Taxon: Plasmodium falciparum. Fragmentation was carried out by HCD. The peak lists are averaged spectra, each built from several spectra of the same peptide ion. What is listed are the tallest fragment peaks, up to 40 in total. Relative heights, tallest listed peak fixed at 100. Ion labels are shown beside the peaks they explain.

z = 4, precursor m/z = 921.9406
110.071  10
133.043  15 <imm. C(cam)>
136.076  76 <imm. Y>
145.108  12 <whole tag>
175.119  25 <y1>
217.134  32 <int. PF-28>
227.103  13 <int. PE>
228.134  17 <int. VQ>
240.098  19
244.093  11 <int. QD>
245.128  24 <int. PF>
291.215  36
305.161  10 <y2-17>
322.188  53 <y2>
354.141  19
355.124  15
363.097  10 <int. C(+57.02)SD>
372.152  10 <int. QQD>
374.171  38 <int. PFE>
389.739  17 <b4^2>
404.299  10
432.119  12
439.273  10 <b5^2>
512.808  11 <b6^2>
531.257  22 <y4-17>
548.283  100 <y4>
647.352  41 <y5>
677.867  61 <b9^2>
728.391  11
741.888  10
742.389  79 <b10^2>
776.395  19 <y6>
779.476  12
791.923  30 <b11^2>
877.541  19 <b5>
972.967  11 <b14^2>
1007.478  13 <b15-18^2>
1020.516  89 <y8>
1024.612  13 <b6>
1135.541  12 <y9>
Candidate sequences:
1. (+144.10)-VFK(+144.10)DVFTNDEVC(+57.02)SDSYVQQDPFEVPEFR, 99%
Mods: an iTRAQ 4-plex tag on the N-terminus, an iTRAQ 4-plex tag on K3 and carbamidomethylation on C12 | Share of listed intensity explained: 85% | Protein match: Translationally-controlled tumor protein homolog (TCTP, Q8I3Z5) | Protein's organism: Plasmodium falciparum